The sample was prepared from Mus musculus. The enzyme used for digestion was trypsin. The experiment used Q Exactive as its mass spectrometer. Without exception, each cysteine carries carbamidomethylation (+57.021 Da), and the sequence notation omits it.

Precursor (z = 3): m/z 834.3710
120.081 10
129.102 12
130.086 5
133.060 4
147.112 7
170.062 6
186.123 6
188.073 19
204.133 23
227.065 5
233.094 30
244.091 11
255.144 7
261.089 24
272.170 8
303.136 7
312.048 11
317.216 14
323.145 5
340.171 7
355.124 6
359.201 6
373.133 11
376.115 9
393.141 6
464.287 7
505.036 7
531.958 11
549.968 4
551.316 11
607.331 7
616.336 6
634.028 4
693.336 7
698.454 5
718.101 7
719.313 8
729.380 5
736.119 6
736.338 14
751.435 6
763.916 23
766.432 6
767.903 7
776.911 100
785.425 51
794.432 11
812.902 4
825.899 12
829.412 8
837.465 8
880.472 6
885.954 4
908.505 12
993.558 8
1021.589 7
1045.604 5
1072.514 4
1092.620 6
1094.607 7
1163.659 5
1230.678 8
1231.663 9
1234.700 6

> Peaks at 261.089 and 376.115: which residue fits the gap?
The gap equals 115.026 and corresponds to aspartate (D), which has a residue mass of 115.027.

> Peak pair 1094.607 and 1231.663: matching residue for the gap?
Subtraction gives 137.056, which matches the residue mass of histidine (H) (137.059).

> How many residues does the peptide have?
Number of residues: 21.

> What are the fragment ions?
a2 = 233.094, b2 = 261.089, y2 = 204.133, y3 = 317.216, y1-H2O = 129.102, int EDQ = 373.133, y5 = 551.316, imm. F = 120.081, b3 = 376.115, y11 = 1231.663, y15-H3PO4 2+ = 829.412, y9 = 993.558, y1 = 147.112, y10 = 1094.607, y4 = 464.287, y11-H2O 2+ = 607.331, y7 = 751.435, y2-H2O = 186.123, y11 2+ = 616.336, y8 = 880.472, int EDQ-H2O = 355.124, y13 2+ = 729.380, y1-NH3 = 130.086, y16-H3PO4 2+ = 885.954

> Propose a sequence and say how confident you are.
MEDQELMS[+79.9663]PEHTLETVSFLGK (prob. 99%)

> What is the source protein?
Nestin (Nes, Q6P5H2), residues 616 to 636.